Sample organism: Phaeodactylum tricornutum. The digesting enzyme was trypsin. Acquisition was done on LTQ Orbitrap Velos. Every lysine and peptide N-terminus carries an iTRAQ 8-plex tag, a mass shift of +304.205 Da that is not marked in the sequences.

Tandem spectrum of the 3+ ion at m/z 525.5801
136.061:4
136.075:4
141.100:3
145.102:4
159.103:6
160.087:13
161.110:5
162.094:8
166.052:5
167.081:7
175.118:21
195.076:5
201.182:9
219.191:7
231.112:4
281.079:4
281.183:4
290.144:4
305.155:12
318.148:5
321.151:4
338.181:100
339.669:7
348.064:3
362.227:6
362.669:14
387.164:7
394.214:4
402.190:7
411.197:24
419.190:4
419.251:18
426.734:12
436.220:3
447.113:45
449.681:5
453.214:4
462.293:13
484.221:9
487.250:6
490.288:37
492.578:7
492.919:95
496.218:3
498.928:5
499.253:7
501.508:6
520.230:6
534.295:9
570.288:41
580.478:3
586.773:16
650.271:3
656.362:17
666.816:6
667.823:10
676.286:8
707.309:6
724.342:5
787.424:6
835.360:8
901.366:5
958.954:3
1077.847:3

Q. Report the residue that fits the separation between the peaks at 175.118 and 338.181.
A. Observed difference: 163.063. Matching residue: tyrosine (Y). Residue mass: 163.063.

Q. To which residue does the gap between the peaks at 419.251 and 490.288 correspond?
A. The match is alanine (A): gap 71.037, residue mass 71.037.

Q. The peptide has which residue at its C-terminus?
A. Arginine, R.

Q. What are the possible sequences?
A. GGAPS(ph)PDRDYR
Probability: 99%
Alternatives: n/a

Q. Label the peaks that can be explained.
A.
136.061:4 ?
136.075:4 imm Y
141.100:3 ?
145.102:4 ?
159.103:6 ?
160.087:13 ?
161.110:5 ?
162.094:8 ?
166.052:5 ?
167.081:7 ?
175.118:21 y1
195.076:5 ?
201.182:9 ?
219.191:7 ?
231.112:4 ?
281.079:4 ?
281.183:4 ?
290.144:4 ?
305.155:12 y4(2+)
318.148:5 ?
321.151:4 y2-NH3
338.181:100 y2
339.669:7 ?
348.064:3 ?
362.227:6 b1
362.669:14 y5(2+)
387.164:7 ?
394.214:4 ?
402.190:7 y6-H2O(2+)
411.197:24 y6(2+)
419.190:4 ?
419.251:18 b2
426.734:12 ?
436.220:3 ?
447.113:45 ?
449.681:5 ?
453.214:4 y3
462.293:13 a3
484.221:9 ?
487.250:6 ?
490.288:37 b3
492.578:7 ?
492.919:95 precursor-H3PO4(3+)
496.218:3 ?
498.928:5 ?
499.253:7 ?
501.508:6 ?
520.230:6 ?
534.295:9 ?
570.288:41 b9-H3PO4(2+)
580.478:3 ?
586.773:16 ?
650.271:3 ?
656.362:17 b5-H3PO4
666.816:6 ?
667.823:10 ?
676.286:8 ?
707.309:6 y5-NH3
724.342:5 y5
787.424:6 ?
835.360:8 ?
901.366:5 ?
958.954:3 ?
1077.847:3 ?

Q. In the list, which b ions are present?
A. b1, b2 and b3.